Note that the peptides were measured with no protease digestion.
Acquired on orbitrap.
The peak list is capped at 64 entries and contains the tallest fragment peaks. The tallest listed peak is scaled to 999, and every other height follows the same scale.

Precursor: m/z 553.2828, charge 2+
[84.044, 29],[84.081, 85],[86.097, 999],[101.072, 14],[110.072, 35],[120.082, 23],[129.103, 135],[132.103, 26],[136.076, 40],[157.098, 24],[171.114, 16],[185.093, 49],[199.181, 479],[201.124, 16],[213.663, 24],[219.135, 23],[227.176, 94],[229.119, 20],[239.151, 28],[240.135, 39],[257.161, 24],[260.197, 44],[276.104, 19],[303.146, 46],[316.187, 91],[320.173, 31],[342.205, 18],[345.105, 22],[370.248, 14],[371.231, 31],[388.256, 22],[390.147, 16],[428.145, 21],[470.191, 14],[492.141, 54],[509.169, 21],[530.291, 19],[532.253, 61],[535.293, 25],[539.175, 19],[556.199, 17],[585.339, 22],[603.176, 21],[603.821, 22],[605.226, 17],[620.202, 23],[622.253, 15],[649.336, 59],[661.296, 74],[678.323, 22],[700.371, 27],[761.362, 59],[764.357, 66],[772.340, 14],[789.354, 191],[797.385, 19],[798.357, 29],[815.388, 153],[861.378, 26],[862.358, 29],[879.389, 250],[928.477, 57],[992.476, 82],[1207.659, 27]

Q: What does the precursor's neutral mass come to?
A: (m/z − 1.00728) × 2 = 1104.551 Da.

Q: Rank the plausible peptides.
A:
- ILDDNM(ox)QKL, very strong, 99%

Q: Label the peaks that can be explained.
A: 84.044 Imm-Q-NH3, 84.081 Imm-K-NH3, 86.097 Imm-L/I, 101.072 Imm-Q, 132.103 y1, 199.181 a2, 201.124 internal LD-CO, 227.176 b2, 229.119 internal LD, 257.161 internal QK, 260.197 y2, 276.104 internal M(ox)Q, 342.205 b3, 345.105 internal DDN, 370.248 y3-H2O, 371.231 y3-NH3, 388.256 y3, 390.147 internal NM(ox)Q, 492.141 internal DDNM(ox), 535.293 y4, 585.339 y5-CH4SO, 649.336 y5, 764.357 y6, 815.388 y7-CH4SO, 861.378 y7-H2O, 862.358 y7-NH3, 879.389 y7, 928.477 y8-CH4SO, 992.476 y8

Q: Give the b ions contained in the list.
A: b2 and b3.